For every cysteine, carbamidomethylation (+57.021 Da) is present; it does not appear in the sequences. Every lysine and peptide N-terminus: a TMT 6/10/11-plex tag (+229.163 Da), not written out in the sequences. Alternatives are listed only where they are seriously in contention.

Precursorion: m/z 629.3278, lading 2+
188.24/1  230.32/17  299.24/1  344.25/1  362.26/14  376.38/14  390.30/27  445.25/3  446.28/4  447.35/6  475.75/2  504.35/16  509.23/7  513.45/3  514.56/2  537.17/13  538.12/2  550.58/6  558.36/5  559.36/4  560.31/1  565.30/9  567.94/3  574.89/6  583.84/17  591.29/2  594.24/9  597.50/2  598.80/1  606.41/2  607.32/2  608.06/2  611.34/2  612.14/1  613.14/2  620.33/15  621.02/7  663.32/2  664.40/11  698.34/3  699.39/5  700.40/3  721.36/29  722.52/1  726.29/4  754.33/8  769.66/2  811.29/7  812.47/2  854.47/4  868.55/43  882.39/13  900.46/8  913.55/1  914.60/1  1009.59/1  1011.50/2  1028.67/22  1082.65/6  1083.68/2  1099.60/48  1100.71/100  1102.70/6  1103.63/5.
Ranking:
1) CFGCGAK: 0.99
Modifications: only the fixed ones | Calculated mass: 1256.6411 Da | Intensity explained: 43% | Bond coverage: 6 of 6 | From protein: Uncharacterized protein (PAPYR_2234, A0ABQ8URQ0) | Taxon: Paratrimastix pyriformis | Precursor neutral mass: 1256.641 Da | Residues whose order the peaks leave open: none
Fragment assignments:
* 376.38 = y1
* 447.35 = y2
* 504.35 = y3
* 664.40 = y4
* 721.36 = y5
* 868.55 = y6
* 390.30 = b1
* 537.17 = b2
* 594.24 = b3
* 754.33 = b4
* 811.29 = b5
* 882.39 = b6
* 362.26 = a1
* 509.23 = a2
* 726.29 = a4
* 854.47 = a6
* 620.33 = parent-H2O++
* 538.12 = b2 M+1
* 722.52 = y5 M+1
* 812.47 = b5 M+1

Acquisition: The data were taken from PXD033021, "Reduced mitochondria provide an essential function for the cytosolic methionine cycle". Source species: Paratrimastix pyriformis. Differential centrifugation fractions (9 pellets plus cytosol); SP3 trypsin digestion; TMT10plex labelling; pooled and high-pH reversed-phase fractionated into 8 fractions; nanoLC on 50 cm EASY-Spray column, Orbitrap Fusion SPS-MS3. Conditions of this sample: material: cells; tmt channels: differential centrifugation subcellular fractions (LOPIT). Enzyme used for proteolysis: trypsin. Setup: Orbitrap Fusion, CID. Fragment masses are of low resolution, good to about 0.5 m/z.